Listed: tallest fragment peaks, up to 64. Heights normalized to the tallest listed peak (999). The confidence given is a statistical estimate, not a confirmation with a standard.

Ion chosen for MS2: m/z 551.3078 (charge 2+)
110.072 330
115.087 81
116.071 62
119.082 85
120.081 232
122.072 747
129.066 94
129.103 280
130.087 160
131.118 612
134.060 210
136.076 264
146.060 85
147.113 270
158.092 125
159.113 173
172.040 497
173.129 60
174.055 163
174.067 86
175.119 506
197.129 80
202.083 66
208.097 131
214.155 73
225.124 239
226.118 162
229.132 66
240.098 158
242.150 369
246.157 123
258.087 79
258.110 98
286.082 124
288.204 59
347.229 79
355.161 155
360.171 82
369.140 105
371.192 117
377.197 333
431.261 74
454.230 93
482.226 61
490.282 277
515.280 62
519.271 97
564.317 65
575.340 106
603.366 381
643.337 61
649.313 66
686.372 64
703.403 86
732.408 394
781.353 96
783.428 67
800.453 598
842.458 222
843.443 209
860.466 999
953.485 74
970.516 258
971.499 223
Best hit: LQQELIMAR [almost certain]
Mods: none; Share of listed intensity explained: 41%; Source protein: Transcriptional coactivator YAP1 isoform X1 (LOC118278180, A0A9R0ERE6); Location: 306-314; Protein's organism: Spodoptera frugiperda; Observed mass: 1100.601 Da; Order taken from the database: L1-Q2
Matched peaks: y1-NH3 (158.092), y1 (175.119), a2 (214.155), b2-NH3 (225.124), y2-NH3 (229.132), b2 (242.150), y2 (246.157), y3-NH3 (360.171), int QEL (371.192), y3 (377.197), b4-NH3 (482.226), y4 (490.282), y5 (603.366), y6 (732.408), y7-H2O (842.458), y7-NH3 (843.443), y7 (860.466), y8-H2O (970.516), y8-NH3 (971.499)

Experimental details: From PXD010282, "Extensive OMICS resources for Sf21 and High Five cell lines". The study covers Spodoptera frugiperda and Trichoplusia ni. Experimental condition: strain: Sf21; material: cells; extract: tryptic peptides, high pH reversed-phase prefractionated; method: MaxQuant Andromeda peak list, HCD FTMS. Protease used: trypsin. Peaks come from MaxQuant's processed lists, in which most multiply charged fragments are given as 1+.